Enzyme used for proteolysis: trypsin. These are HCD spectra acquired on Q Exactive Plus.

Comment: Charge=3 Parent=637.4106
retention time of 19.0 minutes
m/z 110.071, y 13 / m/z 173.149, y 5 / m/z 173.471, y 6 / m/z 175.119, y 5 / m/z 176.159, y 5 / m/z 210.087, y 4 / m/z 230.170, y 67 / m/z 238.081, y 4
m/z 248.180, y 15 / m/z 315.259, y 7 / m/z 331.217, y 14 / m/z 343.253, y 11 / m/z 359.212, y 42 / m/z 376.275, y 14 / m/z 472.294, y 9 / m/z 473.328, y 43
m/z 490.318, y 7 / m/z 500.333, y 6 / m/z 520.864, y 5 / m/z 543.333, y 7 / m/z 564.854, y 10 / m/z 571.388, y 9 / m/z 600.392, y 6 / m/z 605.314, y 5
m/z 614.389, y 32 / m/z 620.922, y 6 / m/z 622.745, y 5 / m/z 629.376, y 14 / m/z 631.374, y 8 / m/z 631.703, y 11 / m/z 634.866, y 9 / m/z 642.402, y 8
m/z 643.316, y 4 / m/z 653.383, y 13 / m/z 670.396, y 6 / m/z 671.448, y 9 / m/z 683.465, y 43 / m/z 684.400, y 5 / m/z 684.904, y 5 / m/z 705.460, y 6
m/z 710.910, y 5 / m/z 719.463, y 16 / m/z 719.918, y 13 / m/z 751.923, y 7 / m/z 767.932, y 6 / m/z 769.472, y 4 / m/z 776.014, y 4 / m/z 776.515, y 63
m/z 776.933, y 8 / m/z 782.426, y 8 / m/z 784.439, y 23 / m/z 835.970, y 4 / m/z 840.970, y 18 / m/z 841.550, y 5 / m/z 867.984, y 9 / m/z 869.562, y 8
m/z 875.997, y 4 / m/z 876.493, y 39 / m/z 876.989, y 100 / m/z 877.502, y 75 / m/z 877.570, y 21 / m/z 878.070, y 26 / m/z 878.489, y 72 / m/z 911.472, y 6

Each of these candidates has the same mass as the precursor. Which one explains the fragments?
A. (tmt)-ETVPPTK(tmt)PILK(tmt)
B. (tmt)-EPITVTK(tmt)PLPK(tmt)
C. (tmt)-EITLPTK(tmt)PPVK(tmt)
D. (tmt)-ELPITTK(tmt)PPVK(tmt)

Choice B ((tmt)-EPITVTK(tmt)PLPK(tmt)). Counting the matched b and y ions gives 3 for A, 12 for B, 4 for C and 5 for D.

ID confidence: high, 99%
Interpreted peaks:
y1 376.275
y2 473.328
y4 683.465
y5++ 520.864
y6++ 571.388
y7++ 620.922
y8++ 671.448
y10++ 776.515
b1 359.212
b4 670.396
b7++ 614.389
b9++ 719.463
a1 331.217
a4 642.402
int(PITVTK(tmt)) 869.562
whole tag 230.170